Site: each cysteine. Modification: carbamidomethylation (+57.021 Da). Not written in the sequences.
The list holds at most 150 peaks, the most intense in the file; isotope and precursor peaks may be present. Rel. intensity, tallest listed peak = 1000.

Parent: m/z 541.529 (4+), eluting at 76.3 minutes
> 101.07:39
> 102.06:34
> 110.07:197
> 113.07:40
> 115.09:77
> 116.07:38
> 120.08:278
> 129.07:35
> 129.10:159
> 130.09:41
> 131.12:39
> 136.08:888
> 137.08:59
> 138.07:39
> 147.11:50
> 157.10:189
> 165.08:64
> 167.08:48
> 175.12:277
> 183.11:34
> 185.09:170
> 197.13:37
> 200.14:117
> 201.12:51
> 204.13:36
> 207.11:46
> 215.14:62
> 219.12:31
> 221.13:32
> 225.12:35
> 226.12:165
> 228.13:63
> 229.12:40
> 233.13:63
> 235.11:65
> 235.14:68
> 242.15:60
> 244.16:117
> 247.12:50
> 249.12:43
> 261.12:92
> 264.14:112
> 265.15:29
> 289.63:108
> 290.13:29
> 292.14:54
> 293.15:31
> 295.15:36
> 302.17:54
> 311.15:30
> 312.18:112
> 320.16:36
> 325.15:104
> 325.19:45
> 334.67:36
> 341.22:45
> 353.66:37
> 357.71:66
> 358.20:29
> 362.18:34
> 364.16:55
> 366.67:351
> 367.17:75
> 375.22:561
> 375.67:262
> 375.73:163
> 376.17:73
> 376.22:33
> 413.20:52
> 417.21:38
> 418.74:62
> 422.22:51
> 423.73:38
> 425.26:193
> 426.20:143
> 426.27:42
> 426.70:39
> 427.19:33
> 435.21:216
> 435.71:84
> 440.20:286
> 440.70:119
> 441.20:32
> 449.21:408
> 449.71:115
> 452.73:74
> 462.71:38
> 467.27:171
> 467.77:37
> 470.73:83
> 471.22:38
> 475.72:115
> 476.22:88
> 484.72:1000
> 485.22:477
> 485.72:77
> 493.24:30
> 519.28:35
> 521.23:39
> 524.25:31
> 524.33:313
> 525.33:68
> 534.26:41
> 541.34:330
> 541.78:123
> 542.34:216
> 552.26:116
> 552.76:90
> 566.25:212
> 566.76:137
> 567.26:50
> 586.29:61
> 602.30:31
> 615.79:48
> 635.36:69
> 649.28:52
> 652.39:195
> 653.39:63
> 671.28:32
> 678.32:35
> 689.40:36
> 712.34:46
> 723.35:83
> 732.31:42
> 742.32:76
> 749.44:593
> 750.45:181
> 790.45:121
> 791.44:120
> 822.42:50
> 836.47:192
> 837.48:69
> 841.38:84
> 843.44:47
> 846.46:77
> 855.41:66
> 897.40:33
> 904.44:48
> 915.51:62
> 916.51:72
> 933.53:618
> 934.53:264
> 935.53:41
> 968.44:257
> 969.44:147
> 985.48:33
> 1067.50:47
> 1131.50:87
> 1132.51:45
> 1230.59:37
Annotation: y1 +R 175.12; y2 +H 312.18; y3 +L 425.26; y4 +V 524.33; y5 +Q 652.39; y6 +P 749.44; y6^2 375.22; y7 +S 836.47; y7^2 418.74; y8 +P 933.53; y8^2 467.27; b4 521.23; b4^2 261.12; b5^2 +G 289.63; b6 +A 649.28; b6^2 325.15; b7^2 +T 375.67; b8 +F 897.40; b8^2 449.21; b9 +A 968.44; b9^2 484.72; b10 +Y 1131.50; b10^2 566.25; b11^2 +V 615.79; y2-17 295.15; y5-17 635.36; y8-18 915.51; y8-17 916.51; b7-18^2 366.67; b8-18^2 440.20; b9-64 904.44; b9-18^2 475.72; b10-64 1067.50; internal GA 129.07; internal PS-28 157.10; internal PS-18 167.08; internal PS 185.09; internal VP 197.13; internal QV-28 200.14; internal AY-28 207.11; internal TF-28 221.13; internal PQ 226.12; internal QV 228.13; internal AY 235.11; internal TF 249.12; internal ATF 320.16; internal PQV 325.19; internal QVL 341.22; Q immonium 101.07; H immonium 110.07; F immonium 120.08; Y immonium 136.08; Y immonium iso1 137.08; b5^2 iso1 290.13; b7-18^2 iso1 367.17; y6^2 iso1 375.73; b7^2 iso1 376.17; y6^2 iso2 376.22; y3 iso1 426.27; b8-18^2 iso1 440.70; b8-18^2 iso2 441.20; b8^2 iso1 449.71; y8^2 iso1 467.77; b9^2 iso1 485.22; b9^2 iso2 485.72; y4 iso1 525.33; b10^2 iso1 566.76; b10^2 iso2 567.26; y5 iso1 653.39; y6 iso1 750.45; y7 iso1 837.48; y8 iso1 934.53; y8 iso2 935.53; b9 iso1 969.44; b10 iso1 1132.51
Potential peptides:
1. HM(ox)VHGATFAYVPSPQVLHR (prob. 99%)
Elemental formula: C98H147N29O25S
Bonds covered: 15 of 18
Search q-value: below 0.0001
From protein: Sodium-dependent phosphate transport protein 2A (Slc34a1, Q60825)
Organism: Mus musculus
Order not fixed by the main ion series: H1-H4

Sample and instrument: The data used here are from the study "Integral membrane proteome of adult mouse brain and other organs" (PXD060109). The sample was obtained from Mus musculus. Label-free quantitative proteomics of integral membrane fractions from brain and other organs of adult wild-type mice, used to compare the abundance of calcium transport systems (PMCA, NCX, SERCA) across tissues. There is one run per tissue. The protein sample was treated with trypsin for digestion.